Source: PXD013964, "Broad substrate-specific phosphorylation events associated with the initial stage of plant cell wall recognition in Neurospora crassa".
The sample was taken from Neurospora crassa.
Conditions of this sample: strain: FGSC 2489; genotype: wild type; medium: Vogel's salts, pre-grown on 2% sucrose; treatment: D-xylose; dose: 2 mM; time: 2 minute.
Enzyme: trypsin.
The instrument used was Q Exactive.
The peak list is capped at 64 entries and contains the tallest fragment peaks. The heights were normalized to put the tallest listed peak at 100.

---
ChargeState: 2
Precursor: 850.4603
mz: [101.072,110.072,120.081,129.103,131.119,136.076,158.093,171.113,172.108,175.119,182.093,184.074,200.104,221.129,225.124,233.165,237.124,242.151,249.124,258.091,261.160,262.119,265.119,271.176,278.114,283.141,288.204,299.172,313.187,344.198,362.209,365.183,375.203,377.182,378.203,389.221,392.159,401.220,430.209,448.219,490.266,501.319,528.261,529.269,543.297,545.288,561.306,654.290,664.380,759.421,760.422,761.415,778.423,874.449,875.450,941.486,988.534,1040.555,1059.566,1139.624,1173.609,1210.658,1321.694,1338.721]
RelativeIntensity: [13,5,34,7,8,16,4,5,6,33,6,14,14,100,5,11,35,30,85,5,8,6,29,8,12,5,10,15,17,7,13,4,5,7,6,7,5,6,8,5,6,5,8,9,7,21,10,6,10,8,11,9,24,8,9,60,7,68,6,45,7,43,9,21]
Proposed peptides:
- TFIQAVVYNYNVLR | 99%
Modifications: none
Elemental formula: C80H122N20O21
Calculated monoisotopic mass: 1698.9093 Da
Precursor mass error: -1.9 ppm
Bond coverage: 11 of 13
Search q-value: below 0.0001
Protein: Obg-like ATPase 1 (NCU02044, Q7SF34)
Species: Neurospora crassa
Precursor neutral mass: 1698.906 Da
Marked peaks: [(101.072, "imm(Q)"), (120.081, "imm(F)"), (136.076, "imm(Y)"), (158.093, "y1-NH3"), (171.113, "int. AV"), (172.108, "int. QA-CO"), (175.119, "y1"), (200.104, "int. QA"), (221.129, "a2"), (233.165, "int. FI-CO"), (242.151, "int. IQ"), (249.124, "b2"), (261.160, "int. FI"), (271.176, "y2-NH3"), (278.114, "int. YN"), (288.204, "y2"), (299.172, "int. QAV"), (313.187, "int. IQA"), (344.198, "b3-H2O"), (362.209, "b3"), (377.182, "int. VYN"), (389.221, "int. FIQ"), (392.159, "int. NYN"), (490.266, "b4"), (501.319, "y4"), (543.297, "b5-H2O"), (561.306, "b5"), (664.380, "y5"), (778.423, "y6"), (941.486, "y7"), (1040.555, "y8"), (1139.624, "y9"), (1210.658, "y10"), (1321.694, "y11-NH3"), (1338.721, "y11")]